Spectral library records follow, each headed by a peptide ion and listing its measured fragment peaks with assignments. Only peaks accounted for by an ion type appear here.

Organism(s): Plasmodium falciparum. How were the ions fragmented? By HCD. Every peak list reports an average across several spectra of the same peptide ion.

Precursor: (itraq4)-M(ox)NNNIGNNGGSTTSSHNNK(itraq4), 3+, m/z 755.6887
110.072(57%) [Imm-H]
145.109(25%) [intact tag]
291.216(100%) [y1]
328.685(22%) [y4 2+]
405.260(36%) [y2]
519.302(44%) [y3]
570.278(22%) [b4-CH4SO]
617.301(36%) [y11 2+]
634.276(36%) [b4]
635.271(15%) [b4 iso1]
656.363(31%) [y4]
683.360(17%) [b5-CH4SO]
743.392(24%) [y5]
747.363(24%) [b5]
804.388(20%) [b6]
830.430(21%) [y6]
931.472(15%) [y7]
Reliability: 99%

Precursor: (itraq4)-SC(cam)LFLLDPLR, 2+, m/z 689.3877
133.044(3%) [Imm-C(cam)]
145.109(11%) [intact tag]
175.120(27%) [y1]
183.150(7%) [internal-PL-CO]
204.147(4%) [a1]
211.145(6%) [internal-PL]
232.143(6%) [b1]
364.180(3%) [a2]
367.247(4%) [y3-H2O]
368.231(10%) [y3-NH3]
385.258(100%) [y3]
392.175(14%) [b2]
477.264(8%) [a3]
505.259(19%) [b3]
613.371(3%) [y5]
624.335(7%) [a4]
652.329(19%) [b4]
726.455(5%) [y6]
765.414(10%) [b5]
873.524(8%) [y7]
986.608(3%) [y8]
993.526(7%) [b7]
1146.642(4%) [y9]
Reliability: 99%

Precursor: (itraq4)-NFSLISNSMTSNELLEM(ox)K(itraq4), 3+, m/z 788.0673
145.108(12%) [intact tag]
184.072(16%) [internal-SN-H2O]
202.083(27%) [internal-SN]
216.097(9%) [internal-NE-CO]
226.081(12%) [internal-NE-H2O]
244.094(20%) [internal-NE]
259.153(11%) [b1]
291.217(67%) [y1]
331.124(12%) [internal-SNE]
374.254(44%) [y2-CH4SO]
406.224(15%) [b2]
432.171(8%) [internal-TSNE]
438.252(39%) [y2]
475.244(31%) [b3-H2O]
493.254(37%) [b3]
503.298(30%) [y3-CH4SO]
549.285(15%) [y3-H2O]
567.296(43%) [y3]
578.343(18%) [a4]
588.330(58%) [b4-H2O]
606.340(100%) [b4]
616.381(45%) [y4-CH4SO]
680.382(49%) [y4]
719.425(89%) [b5]
729.467(26%) [y5-CH4SO]
793.465(31%) [y5]
806.458(21%) [b6]
858.501(11%) [y6-CH4SO]
902.481(9%) [b7-H2O]
920.504(16%) [b7]
922.502(10%) [y6]
972.558(14%) [y7-CH4SO]
989.524(27%) [b8-H2O]
990.511(13%) [b8-NH3]
1007.536(21%) [b8]
1059.574(12%) [y8-CH4SO]
1120.559(9%) [b9-H2O]
1123.573(11%) [y8]
1160.633(14%) [y9-CH4SO]
1224.623(10%) [y9]
Reliability: 99%

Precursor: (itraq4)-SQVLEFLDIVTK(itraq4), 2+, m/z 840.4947
145.108(14%) [intact tag]
291.215(100%) [y1]
360.200(11%) [b2]
392.263(34%) [y2]
431.275(13%) [a3]
459.269(26%) [b3]
491.331(25%) [y3]
544.359(13%) [a4]
572.353(15%) [b4]
604.415(15%) [y4]
701.394(15%) [b5]
Reliability: 99%

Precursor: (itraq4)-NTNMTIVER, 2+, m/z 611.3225
102.055(8%) [Imm-E]
145.109(60%) [intact tag]
158.093(11%) [y1-NH3]
175.120(100%) [y1]
231.159(13%) [a1]
259.154(38%) [b1]
287.137(13%) [y2-NH3]
304.163(11%) [y2]
346.186(12%) [internal-MTI]
360.203(8%) [b2]
386.206(9%) [y3-NH3]
403.232(11%) [y3]
445.256(15%) [internal-MTIV]
474.246(23%) [b3]
516.318(10%) [y4]
602.320(23%) [precursor-H2O 2+]
602.815(35%) [precursor-NH3 2+]
605.287(18%) [b4]
617.366(23%) [y5]
688.326(21%) [b5-H2O]
706.336(19%) [b5]
748.408(20%) [y6]
801.412(10%) [b6-H2O]
819.424(11%) [b6]
862.452(28%) [y7]
963.500(55%) [y8]
Reliability: 99%

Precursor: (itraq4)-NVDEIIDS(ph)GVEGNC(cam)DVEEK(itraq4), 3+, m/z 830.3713
133.044(6%) [Imm-C(cam)]
145.109(27%) [intact tag]
172.073(6%) [internal-GN]
201.125(7%) [internal-ID-CO]
229.120(8%) [internal-ID]
241.083(6%) [internal-EE-H2O]
245.078(7%) [internal-DE]
259.094(6%) [internal-EE]
259.154(14%) [b1]
276.067(8%) [internal-C(cam)D]
291.217(100%) [y1]
358.223(11%) [b2]
402.249(20%) [y2-H2O]
420.260(47%) [y2]
473.251(42%) [b3]
531.293(21%) [y3-H2O]
549.304(44%) [y3]
574.300(7%) [a4]
602.294(86%) [b4]
648.373(29%) [y4]
687.385(9%) [a5]
715.379(84%) [b5]
763.401(21%) [y5]
828.465(30%) [b6]
923.431(13%) [y6]
943.497(7%) [b7]
1037.476(5%) [y7]
1069.535(13%) [b9-H3PO4]
1094.497(16%) [y8]
1205.530(6%) [y9-H2O]
1223.540(11%) [y9]
Reliability: 99%